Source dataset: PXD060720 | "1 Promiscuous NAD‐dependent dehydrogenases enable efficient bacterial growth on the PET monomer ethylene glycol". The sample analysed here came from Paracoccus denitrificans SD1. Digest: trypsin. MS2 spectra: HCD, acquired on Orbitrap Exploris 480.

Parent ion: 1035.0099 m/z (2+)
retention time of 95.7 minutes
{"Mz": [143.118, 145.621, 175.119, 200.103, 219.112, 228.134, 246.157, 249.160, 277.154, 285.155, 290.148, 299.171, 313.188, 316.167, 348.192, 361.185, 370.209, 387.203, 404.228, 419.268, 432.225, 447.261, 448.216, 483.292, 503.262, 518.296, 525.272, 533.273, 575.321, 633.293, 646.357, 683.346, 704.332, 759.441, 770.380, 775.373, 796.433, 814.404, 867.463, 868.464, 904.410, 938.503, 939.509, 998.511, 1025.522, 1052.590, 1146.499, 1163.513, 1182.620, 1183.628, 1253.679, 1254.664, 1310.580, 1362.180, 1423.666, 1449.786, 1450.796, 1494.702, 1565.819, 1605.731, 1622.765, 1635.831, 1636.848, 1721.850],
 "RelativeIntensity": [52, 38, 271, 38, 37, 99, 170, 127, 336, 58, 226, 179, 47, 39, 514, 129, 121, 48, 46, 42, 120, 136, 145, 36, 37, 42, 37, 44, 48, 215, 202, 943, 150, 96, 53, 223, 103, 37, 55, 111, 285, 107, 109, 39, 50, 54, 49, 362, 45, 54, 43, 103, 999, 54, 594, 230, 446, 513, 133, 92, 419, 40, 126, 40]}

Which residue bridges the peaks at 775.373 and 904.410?
The separation is 129.037, consistent with glutamate (E) at residue mass 129.043.

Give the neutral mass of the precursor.
2068.005 Da, i.e. (m/z − 1.00728) × 2.

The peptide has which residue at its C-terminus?
It is arginine (R).

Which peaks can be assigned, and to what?
y1 (175.119), QA internal (200.103), VQ internal (228.134), a2 (249.160), b2 (277.154), y2 (290.148), AVQ internal (299.171), QAL internal (313.188), b3 (348.192), y3 (361.185), AVQA internal (370.209), a4 (419.268), b4 (447.261), y4 (448.216), b5 (575.321), y6 (633.293), b6 (646.357), y7 (704.332), b7 (759.441), y8 (775.373), y9 (904.410), y11 (1163.513), y12 (1310.580), y13 (1423.666), y14 (1494.702), y15-NH3 (1605.731), y15 (1622.765)

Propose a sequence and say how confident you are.
LYAVQALFQMEAAGQSADR (confidence 99%)
Probably mixed in: AFAAAADPVAMLAALPPQDAR, 2+, precursor 1034.04. Ions: b2 (219.112), y2 (246.157), b5 (432.225), b6 (503.262), y6 (683.346), y7 (796.433), y9 (938.503), y14 (1449.786)